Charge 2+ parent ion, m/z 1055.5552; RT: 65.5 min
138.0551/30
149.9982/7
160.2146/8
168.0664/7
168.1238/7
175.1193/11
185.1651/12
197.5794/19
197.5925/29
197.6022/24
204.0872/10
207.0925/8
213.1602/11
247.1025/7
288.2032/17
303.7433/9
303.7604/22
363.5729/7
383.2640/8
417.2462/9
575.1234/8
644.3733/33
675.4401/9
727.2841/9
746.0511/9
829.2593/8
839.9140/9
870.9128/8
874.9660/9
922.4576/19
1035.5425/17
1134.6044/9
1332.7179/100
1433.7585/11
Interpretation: VILGM(ox)M(ox)TPTVLYDVQELR, confident
Calculated mass: 2109.0850 Da
Cleavages seen: 10 of 17
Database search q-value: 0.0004
Neutral mass: 2109.096 Da
Order not shown by the fragments: V1-I2, L3-G4, P8-V10, Y12-D13, V14-Q15
Annotated peaks: y11 = 1332.7179 | y5 = 644.3733 | y7 = 922.4576 | y2 = 288.2032 | y8 = 1035.5425 | a2 = 185.1651 | b2 = 213.1602 | y1 = 175.1193 | y12 = 1433.7585 | y3 = 417.2462 | b4 = 383.2640

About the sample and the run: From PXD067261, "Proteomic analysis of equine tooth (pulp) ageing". organism=Equus caballus. Sample conditions: material: dental pulp of cheek tooth; extract: guanidine hydrochloride extract. Protease for the digest: trypsin. Instrument | Q Exactive HF.